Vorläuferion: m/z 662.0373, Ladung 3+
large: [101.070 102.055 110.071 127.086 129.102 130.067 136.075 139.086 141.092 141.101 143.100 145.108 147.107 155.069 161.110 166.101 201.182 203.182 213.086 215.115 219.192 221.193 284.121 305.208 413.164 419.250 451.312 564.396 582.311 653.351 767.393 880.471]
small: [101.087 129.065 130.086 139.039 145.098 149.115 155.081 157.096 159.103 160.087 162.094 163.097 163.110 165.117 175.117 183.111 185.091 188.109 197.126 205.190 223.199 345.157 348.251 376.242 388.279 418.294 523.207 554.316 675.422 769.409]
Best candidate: [+304.2054]-NYANIPDAEQLK[+304.2054]
Confidence in the match: secure
PTMs: an iTRAQ 8-plex tag on the N-terminus and an iTRAQ 8-plex tag on K12
Elemental formula: C74[13C]14H142N22[15N]2O27
Calculated mass: 1983.0887 Da
Precursor error: +0.7 ppm
Matched intensity: 40%
Protein match: Protein windbeutel (wbl, O44342)
Protein positions: 159-170
Protein's organism: Drosophila melanogaster
Order not shown by the fragments: P6-Q10
Peak labels:
ion	m/z
y1	451.31
b4	767.39
Y immonium	136.08
b1	419.25
b2	582.31
y2	564.40
Q immonium	101.07
internal-PDA	284.12
b5	880.47
b3	653.35
tag ion	305.21
internal-PDAE	413.16
E immonium	102.06
y3-NH3	675.42
a2	554.32

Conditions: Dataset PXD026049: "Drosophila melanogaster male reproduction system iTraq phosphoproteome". The sample derives from Drosophila melanogaster. The study asks how Wolbachia (wMel) infection changes the phosphoproteome of the male reproductive system of Drosophila melanogaster, in relation to spermatogenesis. Male reproductive systems from Wolbachia-infected flies and uninfected (Wolbachia-free) flies were compared in three biological replicates each using iTRAQ labelling and phosphopeptide enrichment. Conditions of this sample: material: male reproductive system (testis, accessory gland, ejaculatory duct, ejaculatory bulb); extract: TiO2 phosphopeptide enrichment; mixed conditions: Wolbachia wMel-infected and uninfected males, 3 replicates each. The protease here was trypsin. Instrument and fragmentation method: Q Exactive HF, HCD.